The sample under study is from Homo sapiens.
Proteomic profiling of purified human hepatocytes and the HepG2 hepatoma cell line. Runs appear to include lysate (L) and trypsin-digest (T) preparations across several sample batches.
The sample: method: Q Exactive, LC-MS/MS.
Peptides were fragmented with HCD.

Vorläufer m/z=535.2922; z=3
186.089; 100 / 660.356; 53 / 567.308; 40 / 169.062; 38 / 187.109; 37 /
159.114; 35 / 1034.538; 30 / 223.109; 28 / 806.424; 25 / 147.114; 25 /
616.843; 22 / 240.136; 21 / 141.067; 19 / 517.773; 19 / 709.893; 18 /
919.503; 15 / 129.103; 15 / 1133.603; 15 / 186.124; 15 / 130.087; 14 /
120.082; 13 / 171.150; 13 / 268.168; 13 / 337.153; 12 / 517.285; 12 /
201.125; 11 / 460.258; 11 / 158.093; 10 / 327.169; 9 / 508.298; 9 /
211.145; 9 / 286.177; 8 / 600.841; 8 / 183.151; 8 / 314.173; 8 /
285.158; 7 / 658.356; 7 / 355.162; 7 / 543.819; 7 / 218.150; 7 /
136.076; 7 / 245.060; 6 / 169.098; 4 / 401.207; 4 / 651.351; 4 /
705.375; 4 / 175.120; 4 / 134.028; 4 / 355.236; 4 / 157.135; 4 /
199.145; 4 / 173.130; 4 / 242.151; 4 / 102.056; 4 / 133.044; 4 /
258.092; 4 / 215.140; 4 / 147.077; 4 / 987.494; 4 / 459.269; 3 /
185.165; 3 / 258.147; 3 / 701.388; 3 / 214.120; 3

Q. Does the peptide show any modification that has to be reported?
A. Yes. Present: carbamidomethylation on C10.

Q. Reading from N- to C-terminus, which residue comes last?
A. The residue is lysine (K).

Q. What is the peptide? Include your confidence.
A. ANVSVVDLTC[Carbamidomethyl]RLEK
Estimated probability: 99%

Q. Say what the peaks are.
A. immonium E = 102.056, y1-H2O = 129.103, y1-NH3 = 130.087, immonium C(cam) = 133.044, y1 = 147.114, a2 = 158.093, internal-VS-CO = 159.114, b2-NH3 = 169.062, internal-VS-H2O = 169.098, internal-VV-CO = 171.150, b2 = 186.089, internal-NV-CO = 186.124, internal-VS = 187.109, internal-VV = 199.145, internal-NV = 214.120, internal-LT = 215.140, y2-H2O = 258.147, internal-VSV-H2O = 268.168, b3 = 285.158, internal-VSV = 286.177, internal-VVD = 314.173, b4-NH3 = 355.162, internal-SVVD = 401.207, y7++ = 460.258, y8++ = 517.773, y9++ = 567.308, y10++ = 616.843, y11-H2O++ = 651.351, y11++ = 660.356, y5 = 705.375, y12++ = 709.893, y6 = 806.424, y7 = 919.503, y8 = 1034.538, y9 = 1133.603

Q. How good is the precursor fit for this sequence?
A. m/z (calc) = 535.2873; error = +9.2 ppm.

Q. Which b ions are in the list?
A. b2 and b3.

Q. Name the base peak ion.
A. The ion b2 accounts for m/z 186.089: the first 2 residues (AN), charge 1+.